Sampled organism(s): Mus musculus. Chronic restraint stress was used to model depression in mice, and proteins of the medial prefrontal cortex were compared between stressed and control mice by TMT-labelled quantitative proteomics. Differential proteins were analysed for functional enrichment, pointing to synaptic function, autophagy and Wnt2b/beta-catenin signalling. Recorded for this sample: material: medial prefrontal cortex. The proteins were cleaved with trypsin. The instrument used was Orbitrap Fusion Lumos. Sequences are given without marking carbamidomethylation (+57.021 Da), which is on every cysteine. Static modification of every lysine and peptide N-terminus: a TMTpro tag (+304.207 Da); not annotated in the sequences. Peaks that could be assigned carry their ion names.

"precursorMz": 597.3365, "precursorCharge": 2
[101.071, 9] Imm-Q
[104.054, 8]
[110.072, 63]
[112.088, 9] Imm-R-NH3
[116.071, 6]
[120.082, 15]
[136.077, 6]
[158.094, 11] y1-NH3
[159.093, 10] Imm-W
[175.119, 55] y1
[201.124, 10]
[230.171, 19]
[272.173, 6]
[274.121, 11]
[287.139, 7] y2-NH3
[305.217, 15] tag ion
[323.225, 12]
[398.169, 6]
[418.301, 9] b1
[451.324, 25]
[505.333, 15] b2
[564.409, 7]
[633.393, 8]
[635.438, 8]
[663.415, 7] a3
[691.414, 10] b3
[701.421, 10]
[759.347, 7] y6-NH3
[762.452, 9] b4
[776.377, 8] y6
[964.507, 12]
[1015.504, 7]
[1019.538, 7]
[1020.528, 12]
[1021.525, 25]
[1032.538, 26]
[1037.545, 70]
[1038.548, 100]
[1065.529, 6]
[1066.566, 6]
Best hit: LSWAQER (prob. 95%)
Elemental formula: C47[13C]7H85N13[15N]2O15 | Theoretical neutral mass: 1192.6525 Da | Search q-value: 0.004 | Source protein: Hydroxyacylglutathione hydrolase-like protein (Haghl, Q9DB32) | Residues: 197-203 | Observed mass: 1192.658 Da | Order not fixed by the main ion series: Q5-E6